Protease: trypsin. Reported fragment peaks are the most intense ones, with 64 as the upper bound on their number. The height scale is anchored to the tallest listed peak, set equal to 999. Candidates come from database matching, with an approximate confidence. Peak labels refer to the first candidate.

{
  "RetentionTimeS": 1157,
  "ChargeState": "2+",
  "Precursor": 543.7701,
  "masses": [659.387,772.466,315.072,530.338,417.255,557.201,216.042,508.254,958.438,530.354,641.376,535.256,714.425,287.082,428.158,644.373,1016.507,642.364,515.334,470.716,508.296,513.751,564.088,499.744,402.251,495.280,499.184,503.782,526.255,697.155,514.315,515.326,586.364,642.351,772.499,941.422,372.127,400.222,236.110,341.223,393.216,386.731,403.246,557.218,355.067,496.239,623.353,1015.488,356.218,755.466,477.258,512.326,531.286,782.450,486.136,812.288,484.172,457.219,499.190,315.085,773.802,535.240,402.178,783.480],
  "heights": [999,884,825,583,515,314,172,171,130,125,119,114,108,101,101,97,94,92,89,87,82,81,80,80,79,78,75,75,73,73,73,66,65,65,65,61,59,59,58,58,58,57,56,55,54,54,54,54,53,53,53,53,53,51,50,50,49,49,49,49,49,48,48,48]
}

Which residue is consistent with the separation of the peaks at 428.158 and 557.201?
gap=129.043; residue=glutamate (E); residue mass=129.043

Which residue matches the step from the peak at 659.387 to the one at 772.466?
The residue matching the gap of 113.079 is leucine or isoleucine (L/I), residue mass 113.084.

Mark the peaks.
y3 +NRK 417.255, y4 +I 530.338, y5 +E 659.387, y6 +I 772.466, y6(2+) 386.731, y7 +Y(+79.97) 1015.488, y7(2+) 508.254, b2 +AY(+79.97) 315.072, b3 +I 428.158, b4 +E 557.201, b7(2+) +INR 470.716, y3-17 400.222, y4-18 512.326, y5-18 641.376, y5-17 642.351, y7-17(2+) 499.744, a2 287.082, parent-17(2+) 535.256, int. IEI 356.218, Y(ph) immonium 216.042

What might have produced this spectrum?
AY(+79.97)IEINRK - 0.99

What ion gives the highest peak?
The peak at m/z 659.387 is the ion y5, which here means the last 5 residues (EINRK), charge 1+.

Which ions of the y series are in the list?
y3, y4, y5, y6 and y7.

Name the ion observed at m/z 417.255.
Ion: y3. m/z: 417.255. Corresponds to the last 3 residues (NRK), charge 1+.

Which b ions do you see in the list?
b2, b3, b4 and b7.